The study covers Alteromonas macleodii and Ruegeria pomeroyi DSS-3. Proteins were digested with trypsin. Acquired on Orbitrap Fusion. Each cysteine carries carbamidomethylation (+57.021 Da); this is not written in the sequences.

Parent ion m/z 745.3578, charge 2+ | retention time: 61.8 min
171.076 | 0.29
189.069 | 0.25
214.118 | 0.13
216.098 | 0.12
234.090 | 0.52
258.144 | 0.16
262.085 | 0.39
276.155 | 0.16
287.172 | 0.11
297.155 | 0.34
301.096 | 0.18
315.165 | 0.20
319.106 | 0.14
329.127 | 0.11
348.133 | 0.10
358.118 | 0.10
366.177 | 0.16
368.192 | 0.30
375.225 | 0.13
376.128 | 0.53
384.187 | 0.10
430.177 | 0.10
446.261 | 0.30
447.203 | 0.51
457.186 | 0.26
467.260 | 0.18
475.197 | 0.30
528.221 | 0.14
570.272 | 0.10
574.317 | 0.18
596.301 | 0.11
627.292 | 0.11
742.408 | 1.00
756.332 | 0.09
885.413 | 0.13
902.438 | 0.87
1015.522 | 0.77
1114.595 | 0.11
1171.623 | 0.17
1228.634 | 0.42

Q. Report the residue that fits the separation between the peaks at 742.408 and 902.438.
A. For a gap of 160.030, the match is cysteine (C) with carbamidomethylation, with residue mass 160.031.

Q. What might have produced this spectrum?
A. CTGGVICPAQAVEK (99%)

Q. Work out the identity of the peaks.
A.
mz,ion
214.118,internal-GGV
216.098,internal-TGG
234.090,a2
258.144,y2-H2O
262.085,b2
276.155,y2
297.155,internal-PAQ
301.096,b3-H2O
315.165,internal-TGGV
319.106,b3
329.127,internal-CPA
348.133,a4
358.118,b4-H2O
368.192,internal-PAQA
375.225,y3
376.128,b4
446.261,y4
447.203,a5
457.186,b5-H2O
467.260,internal-PAQAV
475.197,b5
570.272,b6-H2O
574.317,y5
596.301,internal-PAQAVE
742.408,y7
885.413,y8-NH3
902.438,y8
1015.522,y9
1114.595,y10
1171.623,y11
1228.634,y12

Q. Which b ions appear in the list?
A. b2, b3, b4 and b5.

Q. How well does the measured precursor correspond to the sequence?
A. The calculated m/z equals 745.3605; accordingly, the error equals -3.6 ppm.